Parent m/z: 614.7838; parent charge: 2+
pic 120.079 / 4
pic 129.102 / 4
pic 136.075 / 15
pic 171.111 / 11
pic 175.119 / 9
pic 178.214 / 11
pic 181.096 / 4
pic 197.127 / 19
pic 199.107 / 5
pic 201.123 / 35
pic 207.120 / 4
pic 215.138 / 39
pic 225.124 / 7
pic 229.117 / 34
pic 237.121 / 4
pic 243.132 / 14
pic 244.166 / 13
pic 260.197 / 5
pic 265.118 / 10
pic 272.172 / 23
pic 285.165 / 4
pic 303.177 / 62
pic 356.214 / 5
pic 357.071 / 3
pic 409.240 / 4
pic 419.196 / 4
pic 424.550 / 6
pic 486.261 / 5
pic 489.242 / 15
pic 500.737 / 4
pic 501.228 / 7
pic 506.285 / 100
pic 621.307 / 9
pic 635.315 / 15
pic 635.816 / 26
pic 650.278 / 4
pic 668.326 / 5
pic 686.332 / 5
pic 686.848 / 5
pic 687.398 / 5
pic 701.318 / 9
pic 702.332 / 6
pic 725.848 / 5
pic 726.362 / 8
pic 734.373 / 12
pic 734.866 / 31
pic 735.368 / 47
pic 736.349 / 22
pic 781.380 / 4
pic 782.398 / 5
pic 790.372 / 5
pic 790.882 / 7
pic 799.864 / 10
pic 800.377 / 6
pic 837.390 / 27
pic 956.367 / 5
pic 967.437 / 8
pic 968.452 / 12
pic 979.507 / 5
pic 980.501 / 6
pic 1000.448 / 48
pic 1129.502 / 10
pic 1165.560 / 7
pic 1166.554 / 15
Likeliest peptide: VEYTDDPHPR (very strong)
PTMs: none
Monoisotopic mass: 1227.5520 Da
Explained intensity: 38%
Bonds covered: 8 of 9
Measured neutral mass: 1227.553 Da
Specificity: one end was not made by the enzyme
Order taken from the database: P7-H8
Peak identities: 136.075 Imm-Y | 175.119 y1 | 201.123 a2 | 229.117 b2 | 272.172 y2 | 419.196 y7++ | 500.737 y8++ | 506.285 y4 | 621.307 y5 | 736.349 y6 | 837.390 y7 | 1000.448 y8 | 1129.502 y9

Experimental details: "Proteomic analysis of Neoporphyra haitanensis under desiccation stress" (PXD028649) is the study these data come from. The sample derives from Pyropia haitanensis. Recorded for this sample: material: thalli; treatment: hydrated (control). Protease for the digest: trypsin. Tandem mass spectra were obtained on Orbitrap Fusion Lumos by means of HCD fragmentation.